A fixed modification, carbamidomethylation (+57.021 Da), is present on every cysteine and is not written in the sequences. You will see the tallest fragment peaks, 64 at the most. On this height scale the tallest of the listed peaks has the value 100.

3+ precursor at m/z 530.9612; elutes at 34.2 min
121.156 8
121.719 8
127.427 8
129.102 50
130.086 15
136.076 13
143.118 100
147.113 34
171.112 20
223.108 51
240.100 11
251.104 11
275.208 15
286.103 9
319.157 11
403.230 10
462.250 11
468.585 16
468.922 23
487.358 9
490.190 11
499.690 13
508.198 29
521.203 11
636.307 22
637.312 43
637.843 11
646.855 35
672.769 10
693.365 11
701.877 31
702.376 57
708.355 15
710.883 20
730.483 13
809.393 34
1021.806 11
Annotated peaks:
m/z 147.113: y1
m/z 275.208: y2
m/z 487.358: y4
m/z 730.483: y6
m/z 646.855: y12++
m/z 710.883: y13++
m/z 171.112: b2
m/z 129.102: y1-H2O
m/z 130.086: y1-NH3
m/z 637.843: y12-H2O++
m/z 701.877: y13-H2O++
m/z 702.376: y13-NH3++
m/z 143.118: a2
Leading candidate: GIQSSETSAKDVLKK [0.90]
Molecular formula: C67H119N19O25
Theoretical neutral mass: 1589.8625 Da
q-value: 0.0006
Source protein: Iron-dicitrate ABC transporter (Binding lipoprotein) (BATR1942_01345, A0ABM5LTP1)
Location: 299-313
Protein's organism: Bacillus atrophaeus

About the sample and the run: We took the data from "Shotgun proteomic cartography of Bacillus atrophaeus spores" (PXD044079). The specimen is from Bacillus atrophaeus ATCC 9372. Experimental condition: strain: ATCC 9372; material: spores; extract: SDS-PAGE single band, trypsin digest. The digesting enzyme was trypsin. Instrument: Q Exactive HF.